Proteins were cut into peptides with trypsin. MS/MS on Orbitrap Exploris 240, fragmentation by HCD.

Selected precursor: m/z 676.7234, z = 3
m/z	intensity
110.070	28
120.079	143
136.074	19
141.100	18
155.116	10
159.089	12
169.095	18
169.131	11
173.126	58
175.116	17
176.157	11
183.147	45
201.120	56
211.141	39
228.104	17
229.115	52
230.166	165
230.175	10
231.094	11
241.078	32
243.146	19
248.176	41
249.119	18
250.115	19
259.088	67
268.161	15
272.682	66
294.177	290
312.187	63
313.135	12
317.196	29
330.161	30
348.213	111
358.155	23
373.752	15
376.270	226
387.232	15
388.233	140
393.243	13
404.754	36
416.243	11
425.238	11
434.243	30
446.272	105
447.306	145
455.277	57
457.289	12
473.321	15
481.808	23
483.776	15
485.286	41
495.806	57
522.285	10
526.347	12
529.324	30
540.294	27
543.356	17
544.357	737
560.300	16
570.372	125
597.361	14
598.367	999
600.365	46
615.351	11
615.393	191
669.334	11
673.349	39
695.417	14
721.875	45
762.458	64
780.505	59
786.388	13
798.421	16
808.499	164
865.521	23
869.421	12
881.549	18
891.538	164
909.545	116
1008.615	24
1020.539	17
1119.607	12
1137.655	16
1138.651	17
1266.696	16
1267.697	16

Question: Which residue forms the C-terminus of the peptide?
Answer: Lysine [K].

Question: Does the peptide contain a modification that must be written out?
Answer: Yes. Modification(s): a TMT 6/10/11-plex tag on the N-terminus and a TMT 6/10/11-plex tag on K15.

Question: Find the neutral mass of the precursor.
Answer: Mass (neutral) 2027.148 Da, computed as (m/z − 1.00728) × 3.

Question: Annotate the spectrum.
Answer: {"y_1 +K[+229.1629]": 376.270, "y_2 +A": 447.306, "y_3 +P": 544.357, "y_3²⁺": 272.682, "y_4 +A": 615.393, "y_5 +F": 762.458, "y_7 +EE": 1020.539, "y_8 +V": 1119.607, "b_1 +[+229.1629]-S": 317.196, "b_2 +A": 388.233, "b_3 +P": 485.286, "b_4 +L": 598.367, "b_5 +P": 695.417, "b_6 +L": 808.499, "b_7 +T": 909.545, "b_8 +V": 1008.615, "b_9 +E": 1137.655, "b_10 +E": 1266.696, "y_3-H2O": 526.347, "b_7-H2O": 891.538, "a_3": 457.289, "a_4": 570.372, "a_6": 780.505, "a_7": 881.549, "internal AP-CO": 141.100, "internal AP": 169.095, "internal TV-CO": 173.126, "internal PL-CO": 183.147, "internal TV": 201.120, "internal PL": 211.141, "internal VE": 229.115, "internal EE-CO": 231.094, "internal EE-H2O": 241.078, "internal EE": 259.088, "internal PLT-H2O": 294.177, "internal PLT": 312.187, "internal TVE": 330.161, "internal VEE": 358.155, "internal PLTVE": 540.294, "internal PLTVEE": 669.334, "immonium F": 120.079, "intact tag": 230.166, "b_9 isotope": 1138.651, "b_10 isotope": 1267.697}

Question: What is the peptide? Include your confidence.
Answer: [+229.1629]-SAPLPLTVEEFAPAK[+229.1629] - near certain, 99%

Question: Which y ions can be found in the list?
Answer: y1, y2, y3, y4, y5, y7 and y8.

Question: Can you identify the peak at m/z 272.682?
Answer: m/z 272.682 = y_3²⁺; the last 3 residues (PAK), charge 2+.

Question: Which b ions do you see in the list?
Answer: b1, b2, b3, b4, b5, b6, b7, b8, b9 and b10.

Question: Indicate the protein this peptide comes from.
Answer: Apoptotic chromatin condensation inducer in the nucleus (Acin1, Q9JIX8), residues 526 to 540.